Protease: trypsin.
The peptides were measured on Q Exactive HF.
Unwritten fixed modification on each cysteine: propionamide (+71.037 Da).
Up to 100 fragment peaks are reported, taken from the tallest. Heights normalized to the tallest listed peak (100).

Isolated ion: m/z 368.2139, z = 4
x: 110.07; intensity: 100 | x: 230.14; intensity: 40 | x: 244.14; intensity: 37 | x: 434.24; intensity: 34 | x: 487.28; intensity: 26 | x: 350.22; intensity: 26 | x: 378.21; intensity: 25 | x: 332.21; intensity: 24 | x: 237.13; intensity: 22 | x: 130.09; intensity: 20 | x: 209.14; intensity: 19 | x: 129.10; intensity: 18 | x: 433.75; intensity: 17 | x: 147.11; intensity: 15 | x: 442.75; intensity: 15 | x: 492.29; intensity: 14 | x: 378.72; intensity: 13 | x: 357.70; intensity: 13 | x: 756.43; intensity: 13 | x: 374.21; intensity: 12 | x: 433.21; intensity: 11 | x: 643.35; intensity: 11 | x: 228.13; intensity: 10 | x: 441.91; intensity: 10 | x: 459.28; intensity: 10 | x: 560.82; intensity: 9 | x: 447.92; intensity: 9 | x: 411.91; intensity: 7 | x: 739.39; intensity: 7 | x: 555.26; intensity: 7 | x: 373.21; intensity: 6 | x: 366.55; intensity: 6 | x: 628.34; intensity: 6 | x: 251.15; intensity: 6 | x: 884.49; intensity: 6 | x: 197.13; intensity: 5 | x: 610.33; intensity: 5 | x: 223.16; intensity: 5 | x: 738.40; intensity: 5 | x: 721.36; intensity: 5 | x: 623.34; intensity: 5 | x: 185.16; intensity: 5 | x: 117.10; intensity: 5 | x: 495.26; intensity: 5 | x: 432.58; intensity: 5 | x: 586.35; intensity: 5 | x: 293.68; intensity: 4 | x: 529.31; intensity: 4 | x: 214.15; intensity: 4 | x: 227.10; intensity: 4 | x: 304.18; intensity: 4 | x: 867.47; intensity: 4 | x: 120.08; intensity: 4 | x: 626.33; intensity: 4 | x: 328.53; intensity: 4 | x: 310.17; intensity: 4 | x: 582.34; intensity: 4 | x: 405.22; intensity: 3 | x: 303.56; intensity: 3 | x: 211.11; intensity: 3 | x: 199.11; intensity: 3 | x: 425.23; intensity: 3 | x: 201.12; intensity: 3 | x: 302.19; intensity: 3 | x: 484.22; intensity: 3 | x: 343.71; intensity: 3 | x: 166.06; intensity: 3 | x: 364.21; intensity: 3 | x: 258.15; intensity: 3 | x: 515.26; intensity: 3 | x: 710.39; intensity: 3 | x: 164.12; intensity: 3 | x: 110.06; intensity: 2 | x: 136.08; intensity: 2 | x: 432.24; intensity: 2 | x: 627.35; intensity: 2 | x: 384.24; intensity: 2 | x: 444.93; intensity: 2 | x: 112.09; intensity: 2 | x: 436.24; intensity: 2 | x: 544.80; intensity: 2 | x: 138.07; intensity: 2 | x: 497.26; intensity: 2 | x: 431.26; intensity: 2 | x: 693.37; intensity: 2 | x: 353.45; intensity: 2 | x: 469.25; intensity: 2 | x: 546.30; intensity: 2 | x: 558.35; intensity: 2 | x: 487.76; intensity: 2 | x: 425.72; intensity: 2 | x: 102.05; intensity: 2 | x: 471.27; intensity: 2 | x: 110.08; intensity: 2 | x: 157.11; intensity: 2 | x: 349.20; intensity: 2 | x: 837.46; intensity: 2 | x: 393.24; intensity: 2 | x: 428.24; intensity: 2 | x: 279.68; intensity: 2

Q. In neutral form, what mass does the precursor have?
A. 1468.826 Da, i.e. (m/z − 1.00728) × 4.

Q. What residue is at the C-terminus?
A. Lysine [K].

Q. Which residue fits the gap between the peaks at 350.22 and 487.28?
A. The gap comes to 137.06. The residue that fits is histidine (H), residue mass 137.06.

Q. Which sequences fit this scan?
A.
1. HVLHVQLNRPEK (99%)

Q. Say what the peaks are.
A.
110.07	imm. H
244.14	b4^2
434.24	y7-NH3^2
487.28	b4
350.22	b3
332.21	b3-H2O
237.13	b2
130.09	y1-NH3
209.14	a2
129.10	y1-H2O
433.75	y7-H2O^2
147.11	y1
442.75	y7^2
492.29	y8^2
378.72	y6^2
357.70	b6^2
756.43	y6
374.21	y9^3
643.35	y5
228.13	int. VQ
441.91	b11^3
459.28	a4
560.82	y9^2
411.91	y10^3
373.21	y3
366.55	b9^3
251.15	int. LH
884.49	y7
223.16	int. LH-CO
586.35	b5
293.68	b5^2
529.31	y4
227.10	int. PE
867.47	y7-NH3
626.33	y5-NH3
328.53	y8^3
199.11	int. PE-CO
258.15	y2-H2O
384.24	int. LNR
444.93	y11^3
112.09	imm. R-NH3
558.35	a5
102.05	imm. E
471.27	b8^2
349.20	b6-NH3^2

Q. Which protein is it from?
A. Delta(3,5)-Delta(2,4)-dienoyl-CoA isomerase, mitochondrial (ECH1, A0A3Q1LZE5), residues 130 to 141.

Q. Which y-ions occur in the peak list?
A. y1, y3, y4, y5, y6, y7, y8, y9, y10 and y11.

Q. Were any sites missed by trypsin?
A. Missed sites: 0.

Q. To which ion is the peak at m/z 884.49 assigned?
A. m/z 884.49 corresponds to y7, i.e. the last 7 residues (QLNRPEK), charge 1+.